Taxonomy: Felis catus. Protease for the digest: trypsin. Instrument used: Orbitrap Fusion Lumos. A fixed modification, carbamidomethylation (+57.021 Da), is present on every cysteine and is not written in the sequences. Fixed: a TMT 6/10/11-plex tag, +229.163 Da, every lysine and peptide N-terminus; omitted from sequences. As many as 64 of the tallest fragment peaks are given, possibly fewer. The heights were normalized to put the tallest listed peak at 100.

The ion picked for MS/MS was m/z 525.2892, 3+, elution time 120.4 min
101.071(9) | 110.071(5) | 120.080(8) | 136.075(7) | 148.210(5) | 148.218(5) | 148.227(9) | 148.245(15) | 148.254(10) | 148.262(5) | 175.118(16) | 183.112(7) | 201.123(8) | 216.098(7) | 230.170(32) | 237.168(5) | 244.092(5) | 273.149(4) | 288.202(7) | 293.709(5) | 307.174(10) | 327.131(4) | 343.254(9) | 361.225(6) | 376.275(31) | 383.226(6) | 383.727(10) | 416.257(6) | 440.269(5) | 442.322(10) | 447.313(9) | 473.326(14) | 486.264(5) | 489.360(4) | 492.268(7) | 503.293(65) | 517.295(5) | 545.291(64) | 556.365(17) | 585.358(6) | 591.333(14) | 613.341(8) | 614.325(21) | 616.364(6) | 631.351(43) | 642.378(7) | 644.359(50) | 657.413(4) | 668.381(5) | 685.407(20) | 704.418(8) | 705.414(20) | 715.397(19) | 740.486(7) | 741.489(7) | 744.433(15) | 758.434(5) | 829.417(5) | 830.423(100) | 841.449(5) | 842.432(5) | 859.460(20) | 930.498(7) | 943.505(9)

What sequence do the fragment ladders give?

The precursor ion (m/z 525.2892, charge 3+) has a neutral mass of 1572.846 Da.

y fragments, read from the C-terminus, starting with one water and one proton (19.018):
y1 175.118: +156.100 = R
y2 288.202: +113.084 = L/I
y4 503.293: +215.091 = possibly N + T, or Q + S
y5 631.351: +128.058 = Q
y6 744.433: +113.082 = L/I
y7 859.460: +115.027 = D
y8 930.498: +71.038 = A
What is left from the last y ion to MH+: 643.36 = a stretch that the mass alone does not identify

b ions read from the N-terminal end; the starting point is a proton (1.007):
b2 545.291: +544.284 = possibly E + W, after taking off the terminal +229.16
b3 644.359: +99.068 = V
b4 715.397: +71.038 = A
b5 830.423: +115.026 = D
b6 943.505: +113.082 = L/I

Putting the steps together: <gap 544.284>VADLQ<gap 215.091>LR. This is not a full sequence. Any L could be I.

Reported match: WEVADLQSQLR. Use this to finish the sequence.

544.284 = (+229.16)-WE (calculated 544.285)
215.091 = SQ (calculated 215.091)
Peptide mass: 1572.846 Da (calculated).

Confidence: almost certain, 99%
Fragment matches:
101.071	imm(Q)
175.118	y1
216.098	int QS
230.170	tag ion
288.202	y2
307.174	y5-H2O^2
486.264	y4-NH3
503.293	y4
517.295	a2
545.291	b2
613.341	y5-H2O
614.325	y5-NH3
616.364	a3
631.351	y5
644.359	b3
715.397	b4
744.433	y6
830.423	b5
841.449	y7-H2O
842.432	y7-NH3
859.460	y7
930.498	y8
943.505	b6